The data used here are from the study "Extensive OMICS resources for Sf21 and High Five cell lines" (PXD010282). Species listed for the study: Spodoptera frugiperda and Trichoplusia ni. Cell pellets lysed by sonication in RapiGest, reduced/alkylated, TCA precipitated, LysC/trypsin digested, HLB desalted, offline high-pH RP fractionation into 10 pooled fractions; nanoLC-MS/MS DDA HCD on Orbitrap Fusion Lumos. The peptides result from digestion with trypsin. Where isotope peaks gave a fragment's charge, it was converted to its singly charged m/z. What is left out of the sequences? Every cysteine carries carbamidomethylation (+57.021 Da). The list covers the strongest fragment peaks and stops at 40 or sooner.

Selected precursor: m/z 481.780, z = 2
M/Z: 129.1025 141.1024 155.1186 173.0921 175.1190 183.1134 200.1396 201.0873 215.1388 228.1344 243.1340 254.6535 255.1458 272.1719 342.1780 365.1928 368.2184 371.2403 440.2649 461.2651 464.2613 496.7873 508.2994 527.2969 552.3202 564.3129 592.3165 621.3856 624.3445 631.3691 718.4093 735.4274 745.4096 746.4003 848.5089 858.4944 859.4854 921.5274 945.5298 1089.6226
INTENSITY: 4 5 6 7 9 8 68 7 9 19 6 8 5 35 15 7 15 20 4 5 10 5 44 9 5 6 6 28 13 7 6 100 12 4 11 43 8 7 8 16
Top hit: NINLHVPR
Reliability: 99%
Molecular formula: C42H71N15O11
Theoretical neutral mass: 961.5457 Da
Share of listed intensity explained: 66%
Bond coverage: 7 of 7
Marked peaks:
m/z 175.1190: y1
m/z 272.1719: y2
m/z 371.2403: y3
m/z 508.2994: y4
m/z 254.6535: y4++
m/z 621.3856: y5
m/z 735.4274: y6
m/z 368.2184: y6++
m/z 848.5089: y7
m/z 228.1344: b2
m/z 342.1780: b3
m/z 592.3165: b5
m/z 255.1458: y2-NH3
m/z 200.1396: a2
m/z 365.1928: int. NLH
m/z 464.2613: int. NLHV